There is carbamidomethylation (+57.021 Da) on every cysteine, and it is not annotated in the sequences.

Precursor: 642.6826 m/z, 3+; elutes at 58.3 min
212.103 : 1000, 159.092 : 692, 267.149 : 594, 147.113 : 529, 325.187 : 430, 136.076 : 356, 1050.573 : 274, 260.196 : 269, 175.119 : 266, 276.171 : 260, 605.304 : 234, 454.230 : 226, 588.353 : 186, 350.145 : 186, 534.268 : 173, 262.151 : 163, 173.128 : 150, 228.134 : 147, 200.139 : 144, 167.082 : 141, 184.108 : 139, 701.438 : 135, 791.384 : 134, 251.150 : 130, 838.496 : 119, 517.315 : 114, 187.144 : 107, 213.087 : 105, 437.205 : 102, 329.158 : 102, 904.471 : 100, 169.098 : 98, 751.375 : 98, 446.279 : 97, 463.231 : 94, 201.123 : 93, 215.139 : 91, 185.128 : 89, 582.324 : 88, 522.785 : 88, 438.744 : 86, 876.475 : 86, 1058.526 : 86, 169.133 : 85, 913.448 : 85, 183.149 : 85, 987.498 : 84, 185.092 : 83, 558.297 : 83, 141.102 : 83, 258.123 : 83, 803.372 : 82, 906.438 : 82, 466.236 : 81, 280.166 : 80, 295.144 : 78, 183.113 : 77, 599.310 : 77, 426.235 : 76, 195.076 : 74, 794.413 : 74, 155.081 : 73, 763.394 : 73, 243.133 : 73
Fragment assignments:
- 147.113: y1
- 260.196: y2
- 446.279: y3
- 517.315: y4
- 588.353: y5
- 701.438: y6
- 838.496: y7
- 1050.573: y9
- 295.144: b2
- 876.475: b7
- 267.149: a2
- 325.187: PNL internal
- 350.145: PDH internal
- 454.230: PNLE internal
- 463.231: PDHL internal
- 534.268: PDHLA internal
- 605.304: PDHLAA internal
- 159.092: Imm-W
Best candidate: FFKPNLEPDHLAAWLK
Match probability: 99%
Modifications: none; Elemental formula: C94H136N22O22; Mass error: +3.1 ppm; Backbone bonds with an ion: 9 of 15; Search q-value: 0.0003; Neutral mass: 1925.026 Da; Order not shown by the fragments: K3-E7, P8-D9

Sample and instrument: Protease for the digest: trypsin. Peptide fragmentation: HCD.